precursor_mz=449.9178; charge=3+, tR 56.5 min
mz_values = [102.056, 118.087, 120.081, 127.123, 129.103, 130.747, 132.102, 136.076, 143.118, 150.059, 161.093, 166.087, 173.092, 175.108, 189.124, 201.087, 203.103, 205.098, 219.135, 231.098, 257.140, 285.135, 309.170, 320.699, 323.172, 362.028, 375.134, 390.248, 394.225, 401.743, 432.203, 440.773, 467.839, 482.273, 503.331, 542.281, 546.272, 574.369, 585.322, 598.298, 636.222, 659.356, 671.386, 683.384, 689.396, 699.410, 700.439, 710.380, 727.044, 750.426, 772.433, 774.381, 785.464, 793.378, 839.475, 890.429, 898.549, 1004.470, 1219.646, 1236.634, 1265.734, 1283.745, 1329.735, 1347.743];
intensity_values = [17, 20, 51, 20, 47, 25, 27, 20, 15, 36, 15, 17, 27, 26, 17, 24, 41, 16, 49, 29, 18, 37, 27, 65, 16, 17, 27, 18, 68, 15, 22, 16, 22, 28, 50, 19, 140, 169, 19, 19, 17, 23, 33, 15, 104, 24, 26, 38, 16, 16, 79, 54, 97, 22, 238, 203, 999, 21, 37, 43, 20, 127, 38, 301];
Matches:
* M(ox)RLELDALRSK (99%)
PTMs: oxidation on M1
Molecular formula: C56H102N18O18S
Monoisotopic mass: 1346.7340 Da
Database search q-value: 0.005
Protein match: Transcription factor MafK (MAFK, O60675)
Taxon: Homo sapiens
Order taken from the database: M1-E4, R9-K11
Peak annotations:
390.248  y3+
503.331  y4+
574.369  y5+
689.396  y6+
401.743  y7++
546.272  b4+
659.356  b5+
774.381  b6+
129.103  y1-H2O+
671.386  y6-H2O+
482.273  b4-CH4SO+
710.380  b6-CH4SO+
1347.743  precursor+
102.056  Imm-E

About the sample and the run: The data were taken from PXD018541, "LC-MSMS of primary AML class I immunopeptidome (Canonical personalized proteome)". Derived from Homo sapiens. Experimental condition: material: xenograft tumor from NSG mouse; clinical group: acute myeloid leukemia; extract: MHC class I peptides. Digestion enzyme: none used. The instrument in this experiment was Q Exactive HF.